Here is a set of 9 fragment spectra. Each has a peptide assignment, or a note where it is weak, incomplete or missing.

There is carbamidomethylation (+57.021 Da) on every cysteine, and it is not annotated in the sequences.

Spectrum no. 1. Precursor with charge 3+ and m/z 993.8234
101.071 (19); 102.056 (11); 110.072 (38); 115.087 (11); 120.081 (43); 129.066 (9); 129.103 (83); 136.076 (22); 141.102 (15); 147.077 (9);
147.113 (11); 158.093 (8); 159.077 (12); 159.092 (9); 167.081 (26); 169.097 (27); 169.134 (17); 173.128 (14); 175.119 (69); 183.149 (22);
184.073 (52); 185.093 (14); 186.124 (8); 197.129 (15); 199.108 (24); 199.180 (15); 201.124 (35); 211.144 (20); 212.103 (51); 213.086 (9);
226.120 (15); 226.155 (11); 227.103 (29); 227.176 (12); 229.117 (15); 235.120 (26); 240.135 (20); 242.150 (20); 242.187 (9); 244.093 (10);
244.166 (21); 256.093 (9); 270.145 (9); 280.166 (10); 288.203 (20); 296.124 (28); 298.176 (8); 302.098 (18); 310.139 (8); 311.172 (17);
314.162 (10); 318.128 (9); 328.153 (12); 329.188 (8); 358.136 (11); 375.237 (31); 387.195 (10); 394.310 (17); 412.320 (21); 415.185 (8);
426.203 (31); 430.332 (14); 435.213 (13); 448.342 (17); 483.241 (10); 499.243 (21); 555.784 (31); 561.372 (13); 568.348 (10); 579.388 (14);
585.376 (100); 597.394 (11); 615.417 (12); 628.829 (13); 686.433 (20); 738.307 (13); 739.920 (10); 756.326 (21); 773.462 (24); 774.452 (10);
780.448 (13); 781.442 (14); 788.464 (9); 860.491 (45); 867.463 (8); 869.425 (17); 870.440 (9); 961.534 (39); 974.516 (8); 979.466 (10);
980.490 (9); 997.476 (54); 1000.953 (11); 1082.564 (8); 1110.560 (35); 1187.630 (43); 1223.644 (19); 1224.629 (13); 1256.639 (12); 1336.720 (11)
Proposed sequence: no confident match

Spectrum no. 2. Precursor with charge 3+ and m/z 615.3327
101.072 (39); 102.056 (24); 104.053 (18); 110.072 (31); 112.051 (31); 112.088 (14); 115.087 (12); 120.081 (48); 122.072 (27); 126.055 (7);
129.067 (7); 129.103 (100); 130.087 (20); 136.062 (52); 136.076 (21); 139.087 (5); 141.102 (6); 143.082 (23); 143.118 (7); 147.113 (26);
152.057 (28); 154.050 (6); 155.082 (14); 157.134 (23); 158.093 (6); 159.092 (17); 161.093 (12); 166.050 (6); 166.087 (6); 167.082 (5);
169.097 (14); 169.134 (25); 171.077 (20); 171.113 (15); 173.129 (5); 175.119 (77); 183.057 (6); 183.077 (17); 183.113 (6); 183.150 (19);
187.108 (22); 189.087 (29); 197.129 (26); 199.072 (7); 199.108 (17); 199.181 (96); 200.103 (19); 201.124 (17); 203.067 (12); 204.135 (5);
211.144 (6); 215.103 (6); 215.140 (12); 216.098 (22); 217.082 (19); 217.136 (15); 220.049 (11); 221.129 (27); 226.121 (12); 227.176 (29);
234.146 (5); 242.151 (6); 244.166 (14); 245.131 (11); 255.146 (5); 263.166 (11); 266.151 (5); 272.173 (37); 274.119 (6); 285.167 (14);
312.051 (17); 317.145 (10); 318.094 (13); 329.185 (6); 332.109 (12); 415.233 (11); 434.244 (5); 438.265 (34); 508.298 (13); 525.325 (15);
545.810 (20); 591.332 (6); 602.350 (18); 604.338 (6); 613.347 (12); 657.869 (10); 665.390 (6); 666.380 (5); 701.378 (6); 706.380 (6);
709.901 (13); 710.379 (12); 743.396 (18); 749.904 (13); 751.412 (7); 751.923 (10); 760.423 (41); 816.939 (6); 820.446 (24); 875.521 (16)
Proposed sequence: LITSQLNTPLAS(ph)PRPR (confident, 98%)
Formula: C77H135N24O26P
Residues whose order the peaks leave open: T3-S12, P13-R14
Assigned peaks: {"175.119": "y1", "272.173": "y2", "525.325": "y4", "263.166": "y4++", "227.176": "b2", "158.093": "y1-NH3", "255.146": "y2-NH3", "508.298": "y4-NH3", "665.390": "y6-H3PO4", "875.521": "y8-H3PO4", "438.265": "y8-H3PO4++", "545.810": "y10-H3PO4++", "602.350": "y11-H3PO4++", "666.380": "y12-H3PO4++", "709.901": "y13-H3PO4++", "760.423": "y14-H3PO4++", "199.181": "a2", "317.145": "int(TSQ)", "329.185": "int(SQL)", "101.072": "imm Q", "112.088": "imm R-NH3"}

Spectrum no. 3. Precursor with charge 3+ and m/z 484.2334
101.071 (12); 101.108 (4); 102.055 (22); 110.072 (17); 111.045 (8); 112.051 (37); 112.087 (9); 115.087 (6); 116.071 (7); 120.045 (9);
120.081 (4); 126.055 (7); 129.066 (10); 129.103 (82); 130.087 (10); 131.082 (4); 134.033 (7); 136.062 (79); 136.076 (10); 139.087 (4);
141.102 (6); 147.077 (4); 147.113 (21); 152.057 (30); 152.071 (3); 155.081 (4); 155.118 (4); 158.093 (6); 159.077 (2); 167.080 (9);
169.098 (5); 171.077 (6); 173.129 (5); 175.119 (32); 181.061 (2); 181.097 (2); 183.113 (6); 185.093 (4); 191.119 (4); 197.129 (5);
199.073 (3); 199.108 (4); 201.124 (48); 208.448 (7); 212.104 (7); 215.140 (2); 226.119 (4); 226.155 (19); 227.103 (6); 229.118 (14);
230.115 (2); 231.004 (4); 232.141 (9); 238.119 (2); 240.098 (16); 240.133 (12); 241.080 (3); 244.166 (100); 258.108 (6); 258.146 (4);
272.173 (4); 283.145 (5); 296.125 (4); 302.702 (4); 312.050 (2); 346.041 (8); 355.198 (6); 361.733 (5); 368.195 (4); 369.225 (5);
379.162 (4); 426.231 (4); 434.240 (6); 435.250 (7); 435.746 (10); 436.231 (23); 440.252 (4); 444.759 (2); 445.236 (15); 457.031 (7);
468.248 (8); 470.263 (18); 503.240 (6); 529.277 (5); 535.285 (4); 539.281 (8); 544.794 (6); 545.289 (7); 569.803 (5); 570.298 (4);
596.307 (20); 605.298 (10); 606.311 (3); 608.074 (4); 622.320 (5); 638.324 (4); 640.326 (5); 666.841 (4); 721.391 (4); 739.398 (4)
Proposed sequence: VEQEKVTS(ph)PEPK (fairly confident, 85%) or VEQEKVT(ph)SPEPK (doubtful, 10%)
Formula: C59H100N15O25P
Residues whose order the peaks leave open: V1-E2, Q3-S8, P9-E10
Assigned peaks under the best match: {"147.113": "y1", "244.166": "y2", "470.263": "y4", "229.118": "b2", "129.103": "y1-H2O", "130.087": "y1-NH3", "226.155": "y2-H2O", "355.198": "y3-H2O", "539.281": "y5-H3PO4", "640.326": "y6-H3PO4", "739.398": "y7-H3PO4", "434.240": "y8-H3PO4++", "596.307": "b5-H2O", "201.124": "a2", "101.071": "imm Q", "101.108": "imm K", "102.055": "imm E"}

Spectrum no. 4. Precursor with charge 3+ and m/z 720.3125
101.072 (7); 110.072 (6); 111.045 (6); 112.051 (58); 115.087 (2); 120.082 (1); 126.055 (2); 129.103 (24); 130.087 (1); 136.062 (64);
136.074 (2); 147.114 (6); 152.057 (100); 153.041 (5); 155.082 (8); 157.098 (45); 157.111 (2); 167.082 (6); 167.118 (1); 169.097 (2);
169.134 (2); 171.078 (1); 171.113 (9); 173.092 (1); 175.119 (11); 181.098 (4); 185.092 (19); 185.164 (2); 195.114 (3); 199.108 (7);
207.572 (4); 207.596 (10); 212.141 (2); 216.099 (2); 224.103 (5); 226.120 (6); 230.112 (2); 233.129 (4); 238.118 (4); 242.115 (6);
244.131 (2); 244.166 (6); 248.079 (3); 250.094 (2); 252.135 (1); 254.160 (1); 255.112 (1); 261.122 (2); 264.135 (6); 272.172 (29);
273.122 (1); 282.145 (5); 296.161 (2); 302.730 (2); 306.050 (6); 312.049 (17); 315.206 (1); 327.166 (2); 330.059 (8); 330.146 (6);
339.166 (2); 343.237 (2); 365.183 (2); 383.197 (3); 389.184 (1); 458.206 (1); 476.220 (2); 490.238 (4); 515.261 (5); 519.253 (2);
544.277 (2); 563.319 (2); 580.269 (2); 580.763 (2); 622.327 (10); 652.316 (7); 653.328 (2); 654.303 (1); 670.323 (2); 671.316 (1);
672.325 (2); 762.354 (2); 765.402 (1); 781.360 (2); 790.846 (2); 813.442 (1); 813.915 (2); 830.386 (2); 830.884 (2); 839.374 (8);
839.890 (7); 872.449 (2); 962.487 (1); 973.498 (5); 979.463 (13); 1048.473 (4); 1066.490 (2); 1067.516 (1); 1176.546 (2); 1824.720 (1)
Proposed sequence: no reliable match

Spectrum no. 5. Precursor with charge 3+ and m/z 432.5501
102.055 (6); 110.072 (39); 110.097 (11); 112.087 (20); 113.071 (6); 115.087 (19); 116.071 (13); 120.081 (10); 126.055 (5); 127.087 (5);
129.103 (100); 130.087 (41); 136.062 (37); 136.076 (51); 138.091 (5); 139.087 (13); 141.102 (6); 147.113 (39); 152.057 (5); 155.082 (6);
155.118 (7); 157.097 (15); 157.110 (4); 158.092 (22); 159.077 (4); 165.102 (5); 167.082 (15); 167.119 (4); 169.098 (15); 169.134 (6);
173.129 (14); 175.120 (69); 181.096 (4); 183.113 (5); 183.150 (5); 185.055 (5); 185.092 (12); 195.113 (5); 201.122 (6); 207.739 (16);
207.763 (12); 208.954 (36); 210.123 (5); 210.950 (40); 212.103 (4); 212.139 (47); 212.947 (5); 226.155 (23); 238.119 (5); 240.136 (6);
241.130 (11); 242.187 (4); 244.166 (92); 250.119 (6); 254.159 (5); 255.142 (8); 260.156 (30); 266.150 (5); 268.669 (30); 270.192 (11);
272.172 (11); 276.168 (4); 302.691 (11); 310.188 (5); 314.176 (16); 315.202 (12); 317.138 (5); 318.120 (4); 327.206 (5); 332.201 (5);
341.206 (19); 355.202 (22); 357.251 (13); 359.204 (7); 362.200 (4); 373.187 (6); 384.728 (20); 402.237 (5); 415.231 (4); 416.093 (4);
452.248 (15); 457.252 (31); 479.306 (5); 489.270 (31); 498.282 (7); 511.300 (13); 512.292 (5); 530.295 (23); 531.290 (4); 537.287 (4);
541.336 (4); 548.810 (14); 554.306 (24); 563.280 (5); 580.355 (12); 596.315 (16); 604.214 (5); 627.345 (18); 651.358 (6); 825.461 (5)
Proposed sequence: TTRPAS(ph)ISSAPK (fairly confident, 90%) or TT(ph)RPASISSAPK (doubtful, 5%)
Formula: C51H91N16O21P
Residues whose order the peaks leave open: T1-R3, P4-I7
Assigned peaks under the best match: {"147.113": "y1", "244.166": "y2", "315.202": "y3", "402.237": "y4", "489.270": "y5", "359.204": "b3", "129.103": "y1-H2O", "130.087": "y1-NH3", "226.155": "y2-H2O", "498.282": "y10-H3PO4++", "548.810": "y11-H3PO4++", "185.092": "b2-H2O", "255.142": "b5-H2O++", "596.315": "b6-H3PO4", "355.202": "b7-H3PO4++", "112.087": "imm R-NH3"}

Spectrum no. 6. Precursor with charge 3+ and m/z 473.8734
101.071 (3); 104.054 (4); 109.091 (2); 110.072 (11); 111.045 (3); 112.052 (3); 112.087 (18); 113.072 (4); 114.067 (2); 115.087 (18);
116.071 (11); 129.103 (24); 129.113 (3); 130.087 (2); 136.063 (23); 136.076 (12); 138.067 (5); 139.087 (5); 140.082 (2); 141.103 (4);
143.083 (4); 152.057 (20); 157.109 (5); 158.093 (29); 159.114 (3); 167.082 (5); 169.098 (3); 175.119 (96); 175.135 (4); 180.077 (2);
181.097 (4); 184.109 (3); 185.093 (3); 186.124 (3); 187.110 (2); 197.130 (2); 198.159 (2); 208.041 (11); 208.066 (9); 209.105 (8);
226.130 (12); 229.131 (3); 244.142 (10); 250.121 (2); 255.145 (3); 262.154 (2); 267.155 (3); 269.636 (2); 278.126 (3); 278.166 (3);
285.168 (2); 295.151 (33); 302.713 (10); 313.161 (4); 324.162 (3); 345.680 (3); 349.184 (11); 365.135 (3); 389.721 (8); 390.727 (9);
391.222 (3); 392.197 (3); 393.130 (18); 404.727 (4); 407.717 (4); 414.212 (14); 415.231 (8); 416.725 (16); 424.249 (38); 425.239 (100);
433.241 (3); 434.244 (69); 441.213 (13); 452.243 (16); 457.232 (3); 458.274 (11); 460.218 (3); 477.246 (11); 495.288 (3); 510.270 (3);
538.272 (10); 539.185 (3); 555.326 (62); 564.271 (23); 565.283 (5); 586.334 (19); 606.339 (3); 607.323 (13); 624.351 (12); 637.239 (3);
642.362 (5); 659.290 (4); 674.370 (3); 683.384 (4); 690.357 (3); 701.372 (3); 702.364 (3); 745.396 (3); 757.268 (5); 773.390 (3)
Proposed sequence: RSS(ph)TMNVSQSSR (tentative, 60%) or RS(ph)STMNVSQSSR (doubtful, 20%) or RSST(ph)MNVSQSSR (doubtful, 20%)
Assigned peaks under the best match: {"175.119": "y1", "262.154": "y2", "349.184": "y3", "477.246": "y4", "564.271": "y5", "244.142": "b2", "757.268": "b6", "157.109": "y1-H2O", "158.093": "y1-NH3", "460.218": "y4-NH3", "226.130": "b2-H2O", "313.161": "b3-H3PO4", "393.130": "b3-H2O", "414.212": "b4-H3PO4", "659.290": "b6-H3PO4", "129.113": "a1", "441.213": "precursor-H3PO4+++", "101.071": "imm Q", "104.054": "imm M", "112.087": "imm R-NH3", "565.283": "y5 iso1"}

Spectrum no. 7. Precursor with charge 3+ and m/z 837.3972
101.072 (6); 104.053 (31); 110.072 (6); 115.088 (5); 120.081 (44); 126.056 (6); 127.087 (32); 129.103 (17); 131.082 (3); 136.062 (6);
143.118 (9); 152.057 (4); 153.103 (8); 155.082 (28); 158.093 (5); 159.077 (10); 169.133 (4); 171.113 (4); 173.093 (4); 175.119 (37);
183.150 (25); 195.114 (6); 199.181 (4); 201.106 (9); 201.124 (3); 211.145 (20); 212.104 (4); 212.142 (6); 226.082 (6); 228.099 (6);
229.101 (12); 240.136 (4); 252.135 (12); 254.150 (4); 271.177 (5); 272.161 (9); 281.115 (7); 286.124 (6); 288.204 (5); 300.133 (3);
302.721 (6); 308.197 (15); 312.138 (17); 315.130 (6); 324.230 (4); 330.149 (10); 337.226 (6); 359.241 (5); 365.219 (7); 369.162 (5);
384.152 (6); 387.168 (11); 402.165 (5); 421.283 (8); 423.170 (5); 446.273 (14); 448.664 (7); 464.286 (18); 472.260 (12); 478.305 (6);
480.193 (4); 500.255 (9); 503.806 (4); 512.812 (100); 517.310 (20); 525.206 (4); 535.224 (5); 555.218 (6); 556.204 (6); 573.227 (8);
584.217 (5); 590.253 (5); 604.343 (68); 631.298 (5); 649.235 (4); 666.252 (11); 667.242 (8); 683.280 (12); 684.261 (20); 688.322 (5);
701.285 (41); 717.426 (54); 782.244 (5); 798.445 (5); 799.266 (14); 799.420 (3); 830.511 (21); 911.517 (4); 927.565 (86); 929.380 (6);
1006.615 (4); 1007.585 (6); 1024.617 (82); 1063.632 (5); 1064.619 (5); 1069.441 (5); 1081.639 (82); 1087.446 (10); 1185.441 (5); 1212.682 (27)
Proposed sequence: TGS(ph)SSGNQPMTGLMGPPLLSASALR (tentative, 40%) or TGSS(ph)SGNQPMTGLMGPPLLSASALR (doubtful, 30%) or TGSSS(ph)GNQPMTGLMGPPLLSASALR (doubtful, 20%) or T(ph)GSSSGNQPMTGLMGPPLLSASALR (doubtful, 5%)
Assigned peaks under the best match: {"175.119": "y1", "288.204": "y2", "359.241": "y3", "446.273": "y4", "517.310": "y5", "604.343": "y6", "717.426": "y7", "830.511": "y8", "927.565": "y9", "464.286": "y9++", "1024.617": "y10", "512.812": "y10++", "1081.639": "y11", "1212.682": "y12", "159.077": "b2", "799.266": "b8", "158.093": "y1-NH3", "271.177": "y2-NH3", "1006.615": "y10-H2O", "1007.585": "y10-NH3", "503.806": "y10-H2O++", "1063.632": "y11-H2O", "1064.619": "y11-NH3", "799.420": "y16-NH3++", "228.099": "b3-H3PO4", "315.130": "b4-H3PO4", "402.165": "b5-H3PO4", "573.227": "b7-H3PO4", "701.285": "b8-H3PO4", "782.244": "b8-NH3", "929.380": "b10-H3PO4", "1087.446": "b12-H3PO4", "131.082": "a2", "127.087": "int(GP-CO)", "143.118": "int(GL-CO)", "155.082": "int(GP)", "171.113": "int(GL)", "183.150": "int(PL-CO)", "195.114": "int(PP)", "201.106": "int(PM-CO)", "201.124": "int(LS)", "211.145": "int(PL)", "229.101": "int(PM)", "252.135": "int(GPP)", "254.150": "int(TGL-H2O)", "272.161": "int(TGL)", "286.124": "int(MGP)", "300.133": "int(GNQ)", "308.197": "int(PPL)", "312.138": "int(PMT-H2O)", "324.230": "int(PLL)", "330.149": "int(PMT)", "365.219": "int(GPPL)", "387.168": "int(SGNQ)", "421.283": "int(PPLL)", "500.255": "int(PMTGL)", "631.298": "int(PMTGLM)", "101.072": "imm Q", "104.053": "imm M"}

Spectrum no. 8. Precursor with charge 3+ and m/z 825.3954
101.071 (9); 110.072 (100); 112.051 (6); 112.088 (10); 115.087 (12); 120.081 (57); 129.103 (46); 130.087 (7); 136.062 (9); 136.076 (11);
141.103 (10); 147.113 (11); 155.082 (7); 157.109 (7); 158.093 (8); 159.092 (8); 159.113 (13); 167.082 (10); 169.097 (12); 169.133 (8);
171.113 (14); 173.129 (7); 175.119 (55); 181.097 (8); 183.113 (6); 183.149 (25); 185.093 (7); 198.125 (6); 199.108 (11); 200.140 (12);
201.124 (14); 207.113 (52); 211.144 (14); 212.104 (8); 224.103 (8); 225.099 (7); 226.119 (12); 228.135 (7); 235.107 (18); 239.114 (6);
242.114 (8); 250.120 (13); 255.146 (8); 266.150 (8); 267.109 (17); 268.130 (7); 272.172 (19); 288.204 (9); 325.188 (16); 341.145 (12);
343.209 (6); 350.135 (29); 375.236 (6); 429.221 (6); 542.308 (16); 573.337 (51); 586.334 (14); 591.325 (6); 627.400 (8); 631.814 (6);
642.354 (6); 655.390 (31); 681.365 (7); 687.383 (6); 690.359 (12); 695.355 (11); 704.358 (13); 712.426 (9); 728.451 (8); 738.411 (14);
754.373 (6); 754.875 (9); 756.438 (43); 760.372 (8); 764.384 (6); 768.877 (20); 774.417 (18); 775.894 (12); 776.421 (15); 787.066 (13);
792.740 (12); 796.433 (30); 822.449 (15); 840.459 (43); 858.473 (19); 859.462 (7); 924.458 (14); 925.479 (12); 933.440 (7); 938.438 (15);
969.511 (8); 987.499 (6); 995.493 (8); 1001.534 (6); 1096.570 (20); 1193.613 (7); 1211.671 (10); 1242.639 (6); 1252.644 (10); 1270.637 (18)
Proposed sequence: RSANLITPQDSSHEPTS(ph)PTSLR (fairly confident, 95%)
Formula: C99H165N32O40P
Residues whose order the peaks leave open: R1-A3, P8-D10, P15-S17, P18-T19
Assigned peaks: {"175.119": "y1", "288.204": "y2", "375.236": "y3", "573.337": "y5", "938.438": "y8", "158.093": "b3++", "429.221": "b4", "542.308": "b5", "655.390": "b6", "756.438": "b7", "1096.570": "b10", "1270.637": "b12", "704.358": "b13++", "768.877": "b14++", "157.109": "y1-H2O", "642.354": "y6-H3PO4", "840.459": "y8-H3PO4", "969.511": "y9-H3PO4", "695.355": "b13-H2O++", "627.400": "a6", "728.451": "a7", "1242.639": "a12", "792.740": "precursor-H3PO4+++", "341.145": "int(PQD)", "101.071": "imm Q", "110.072": "imm H", "112.088": "imm R-NH3"}

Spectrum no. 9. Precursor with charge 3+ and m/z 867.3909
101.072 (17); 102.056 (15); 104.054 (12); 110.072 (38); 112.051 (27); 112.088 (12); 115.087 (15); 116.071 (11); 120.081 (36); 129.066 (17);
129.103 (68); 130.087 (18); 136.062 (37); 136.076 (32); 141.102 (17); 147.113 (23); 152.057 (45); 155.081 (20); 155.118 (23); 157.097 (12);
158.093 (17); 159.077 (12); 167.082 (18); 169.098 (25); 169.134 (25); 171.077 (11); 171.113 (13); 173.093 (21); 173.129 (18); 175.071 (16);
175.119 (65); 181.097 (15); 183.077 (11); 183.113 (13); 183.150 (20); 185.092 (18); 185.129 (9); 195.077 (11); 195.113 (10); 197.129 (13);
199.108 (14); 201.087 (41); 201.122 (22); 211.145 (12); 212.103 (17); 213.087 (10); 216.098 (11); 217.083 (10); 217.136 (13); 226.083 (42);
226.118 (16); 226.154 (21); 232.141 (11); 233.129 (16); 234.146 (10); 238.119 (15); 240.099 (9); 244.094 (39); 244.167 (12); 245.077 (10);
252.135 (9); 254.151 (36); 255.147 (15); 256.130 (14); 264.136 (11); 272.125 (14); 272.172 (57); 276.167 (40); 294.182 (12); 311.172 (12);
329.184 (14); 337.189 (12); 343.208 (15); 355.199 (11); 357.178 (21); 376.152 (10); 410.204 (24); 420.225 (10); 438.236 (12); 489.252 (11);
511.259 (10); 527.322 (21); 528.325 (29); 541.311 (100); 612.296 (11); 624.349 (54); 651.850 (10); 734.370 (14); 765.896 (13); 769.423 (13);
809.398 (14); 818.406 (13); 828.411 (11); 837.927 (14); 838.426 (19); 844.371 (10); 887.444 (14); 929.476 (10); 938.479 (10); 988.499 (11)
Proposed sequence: no peptide assigned

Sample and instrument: The sample analysed here came from Neurospora crassa. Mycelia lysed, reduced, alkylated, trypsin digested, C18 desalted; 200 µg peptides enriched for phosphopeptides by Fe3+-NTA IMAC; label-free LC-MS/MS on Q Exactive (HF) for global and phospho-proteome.